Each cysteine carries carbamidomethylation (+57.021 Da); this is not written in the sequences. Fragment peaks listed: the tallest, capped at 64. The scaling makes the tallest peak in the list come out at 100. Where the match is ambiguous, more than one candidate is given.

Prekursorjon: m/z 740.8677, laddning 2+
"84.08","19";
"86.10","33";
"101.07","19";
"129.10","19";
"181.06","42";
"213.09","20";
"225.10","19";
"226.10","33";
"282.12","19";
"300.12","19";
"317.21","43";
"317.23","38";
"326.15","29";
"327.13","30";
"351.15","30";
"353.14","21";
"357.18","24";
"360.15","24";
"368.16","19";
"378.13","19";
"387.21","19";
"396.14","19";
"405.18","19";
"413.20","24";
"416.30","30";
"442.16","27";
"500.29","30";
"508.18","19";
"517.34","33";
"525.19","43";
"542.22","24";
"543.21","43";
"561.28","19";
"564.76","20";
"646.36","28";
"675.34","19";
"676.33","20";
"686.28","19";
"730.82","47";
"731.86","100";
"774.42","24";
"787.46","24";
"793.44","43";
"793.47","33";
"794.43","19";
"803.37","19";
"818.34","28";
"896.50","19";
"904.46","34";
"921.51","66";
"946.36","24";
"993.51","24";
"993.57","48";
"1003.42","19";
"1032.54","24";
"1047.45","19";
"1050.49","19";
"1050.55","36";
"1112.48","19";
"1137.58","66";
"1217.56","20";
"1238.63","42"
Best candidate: QNTSEQFETVAVK (prob. 0.99)
Modified residues: none
Monoisotopic mass: 1479.7205 Da
Mass error: +0.2 ppm
Explained intensity: 38%
Bond coverage: 7 of 12
Taxon: Homo sapiens
Stretches of unproven order: Q1-N2, F7-E8, T9-V10, A11-K13
Identified fragments: 317.21 y3; 517.34 y5; 793.44 y7; 921.51 y8; 1050.55 y9; 1137.58 y10; 1238.63 y11; 904.46 y8-NH3; 1032.54 y9-H2O; 326.15 b3-H2O; 327.13 b3-NH3; 542.22 b5-H2O; 543.21 b5-NH3; 818.34 b7-NH3; 1047.45 b9-H2O; 1217.56 b11-H2O; 731.86 prec-H2O++

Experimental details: The origin of the sample is Homo sapiens. The sample was digested using trypsin. The instrument used was TripleTOF 5600.